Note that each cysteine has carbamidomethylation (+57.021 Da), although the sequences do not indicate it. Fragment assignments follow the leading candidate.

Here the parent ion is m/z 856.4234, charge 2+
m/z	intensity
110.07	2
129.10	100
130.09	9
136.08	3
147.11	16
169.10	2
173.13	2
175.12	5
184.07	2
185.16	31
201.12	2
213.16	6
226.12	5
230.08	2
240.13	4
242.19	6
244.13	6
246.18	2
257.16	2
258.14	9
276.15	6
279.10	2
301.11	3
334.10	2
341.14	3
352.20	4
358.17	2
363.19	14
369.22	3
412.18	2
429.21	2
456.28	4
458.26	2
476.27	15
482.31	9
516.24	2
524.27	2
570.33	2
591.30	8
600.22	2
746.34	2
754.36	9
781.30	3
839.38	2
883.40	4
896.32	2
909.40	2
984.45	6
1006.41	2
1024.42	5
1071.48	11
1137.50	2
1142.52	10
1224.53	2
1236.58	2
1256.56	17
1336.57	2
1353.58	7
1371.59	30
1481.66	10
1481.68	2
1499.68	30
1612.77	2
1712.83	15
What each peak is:
m/z 129.10: y1-H2O
m/z 130.09: y1-NH3
m/z 136.08: immonium Y
m/z 147.11: y1
m/z 173.13: int(LS-CO)
m/z 185.16: a2
m/z 201.12: int(LS)
m/z 213.16: b2
m/z 230.08: int(N(+0.98)N)
m/z 242.19: int(IK)
m/z 244.13: int(KN(+0.98))
m/z 258.14: y2-H2O
m/z 276.15: y2
m/z 279.10: int(YD)
m/z 301.11: int(N(+0.98)NA)
m/z 358.17: int(KN(+0.98)N)
m/z 363.19: y3
m/z 429.21: int(KN(+0.98)NA)
m/z 456.28: b4
m/z 458.26: y4-H2O
m/z 476.27: y4
m/z 570.33: b5
m/z 591.30: y5
m/z 754.36: y6
m/z 883.40: y7
m/z 984.45: y8
m/z 1071.48: y9
m/z 1142.52: y10
m/z 1236.58: b11
m/z 1256.56: y11
m/z 1353.58: y12-H2O
m/z 1371.59: y12
m/z 1481.68: y13-H2O
m/z 1499.68: y13
m/z 1612.77: y14
Candidate sequences:
* VIKN(+0.98)NASTEYDLSEK 0.99
PTMs: deamidation on N4
Chemical formula: C73H118N18O29
Monoisotopic mass: 1710.8312 Da
Mass error: +0.6 ppm
Backbone bonds with an ion: 14 of 14
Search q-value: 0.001
Precursor neutral mass: 1710.832 Da
Residues the ladder does not order: none

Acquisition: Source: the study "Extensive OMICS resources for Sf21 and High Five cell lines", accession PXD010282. Organisms in this study: Spodoptera frugiperda and Trichoplusia ni. Sample details: strain: Sf21; material: cells; extract: tryptic peptides, high pH reversed-phase prefractionated; method: MaxQuant Andromeda peak list, HCD FTMS. Cleaved with trypsin. Fragments with a clear isotope pattern were recalculated as singly charged ions.